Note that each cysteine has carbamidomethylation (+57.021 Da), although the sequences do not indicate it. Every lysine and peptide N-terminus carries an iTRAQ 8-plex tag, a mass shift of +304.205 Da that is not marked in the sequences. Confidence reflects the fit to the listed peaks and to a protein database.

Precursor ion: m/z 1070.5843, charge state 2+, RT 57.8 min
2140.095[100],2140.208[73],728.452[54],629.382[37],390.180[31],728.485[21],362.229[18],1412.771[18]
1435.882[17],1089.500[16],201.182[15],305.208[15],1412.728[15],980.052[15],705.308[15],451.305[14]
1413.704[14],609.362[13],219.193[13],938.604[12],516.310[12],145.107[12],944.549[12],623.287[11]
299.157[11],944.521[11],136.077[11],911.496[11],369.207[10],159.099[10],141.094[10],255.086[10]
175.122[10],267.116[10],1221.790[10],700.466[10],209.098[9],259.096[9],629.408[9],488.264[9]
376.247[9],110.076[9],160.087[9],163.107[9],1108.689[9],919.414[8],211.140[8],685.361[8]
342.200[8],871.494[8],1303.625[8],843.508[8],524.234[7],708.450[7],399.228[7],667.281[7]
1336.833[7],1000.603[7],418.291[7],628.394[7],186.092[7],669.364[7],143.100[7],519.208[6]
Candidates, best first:
* GPGLVPLLGIDVWEHAY	high
Modifications: only the fixed ones; Elemental formula: C95[13C]7H154N23[15N]O26; Theoretical neutral mass: 2139.1671 Da; Share of listed intensity explained: 38%; Cleavages seen: 14 of 16; Neutral mass: 2139.154 Da; Termini: one end was not made by the enzyme
Fragment ions:
2140.095[100] n/a,2140.208[73] n/a,728.452[54] b5,629.382[37] b4,390.180[31] y3,728.485[21] n/a,362.229[18] b1,1412.771[18] n/a
1435.882[17] b12,1089.500[16] y9,201.182[15] n/a,305.208[15] intact tag,1412.728[15] y12,980.052[15] b16^2+,705.308[15] y5,451.305[14] n/a
1413.704[14] n/a,609.362[13] int(PLLGID),219.193[13] n/a,938.604[12] b7,516.310[12] b3,145.107[12] n/a,944.549[12] n/a,623.287[11] n/a
299.157[11] n/a,944.521[11] b15^2+,136.077[11] immonium Y,911.496[11] n/a,369.207[10] n/a,159.099[10] n/a,141.094[10] n/a,255.086[10] n/a
175.122[10] n/a,267.116[10] n/a,1221.790[10] b10,700.466[10] a5,209.098[9] n/a,259.096[9] n/a,629.408[9] n/a,488.264[9] n/a
376.247[9] n/a,110.076[9] n/a,160.087[9] n/a,163.107[9] n/a,1108.689[9] b9,919.414[8] y7,211.140[8] n/a,685.361[8] n/a
342.200[8] n/a,871.494[8] n/a,1303.625[8] n/a,843.508[8] n/a,524.234[7] n/a,708.450[7] n/a,399.228[7] int(LGID),667.281[7] n/a
1336.833[7] b11,1000.603[7] n/a,418.291[7] n/a,628.394[7] n/a,186.092[7] n/a,669.364[7] n/a,143.100[7] n/a,519.208[6] y4

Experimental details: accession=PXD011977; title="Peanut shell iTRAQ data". organism=Arachis hypogaea. The sample: run type: fraction series; material: shell; extract: high-pH reversed-phase peptide fraction; itraq channels: mixed treatment conditions. The proteins underwent trypsin digestion. Analysis was carried out on TripleTOF 5600.